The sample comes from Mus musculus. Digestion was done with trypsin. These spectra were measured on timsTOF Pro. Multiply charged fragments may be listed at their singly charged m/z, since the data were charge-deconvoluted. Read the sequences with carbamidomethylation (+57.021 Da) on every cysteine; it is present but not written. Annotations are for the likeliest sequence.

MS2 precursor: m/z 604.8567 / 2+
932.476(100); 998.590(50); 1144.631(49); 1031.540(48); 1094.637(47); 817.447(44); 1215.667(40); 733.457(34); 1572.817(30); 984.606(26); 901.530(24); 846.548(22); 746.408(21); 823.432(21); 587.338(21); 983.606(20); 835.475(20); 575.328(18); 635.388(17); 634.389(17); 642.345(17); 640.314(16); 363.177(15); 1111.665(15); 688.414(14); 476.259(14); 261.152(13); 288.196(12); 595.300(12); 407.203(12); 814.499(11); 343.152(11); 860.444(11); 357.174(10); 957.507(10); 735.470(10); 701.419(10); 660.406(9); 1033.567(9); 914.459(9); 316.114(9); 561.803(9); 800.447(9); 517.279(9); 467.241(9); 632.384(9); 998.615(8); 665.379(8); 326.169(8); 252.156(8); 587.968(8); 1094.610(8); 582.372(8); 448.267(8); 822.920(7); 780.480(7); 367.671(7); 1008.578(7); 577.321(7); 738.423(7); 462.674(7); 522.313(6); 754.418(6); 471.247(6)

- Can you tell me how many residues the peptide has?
  Residues: 11.

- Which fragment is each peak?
  261.15 [y3], 363.18 [b3], 448.27 [a4], 476.26 [b4], 575.33 [b5], 634.39 [y6], 688.41 [b6], 733.46 [y7], 835.48 [b7], 846.55 [y8], 983.61 [y9], 1094.64 [y10-NH3], 1111.67 [y10]

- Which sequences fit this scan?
  PQHLVLFLGGK
Estimated probability: 99%
Not ruled out: -

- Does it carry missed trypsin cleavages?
  Missed cleavages: none.

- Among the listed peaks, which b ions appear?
  b3, b4, b5, b6 and b7.

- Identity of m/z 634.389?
  The ion y6 accounts for m/z 634.389: the last 6 residues (LFLGGK), charge 1+.

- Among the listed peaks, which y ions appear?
  y3, y6, y7, y8, y9 and y10.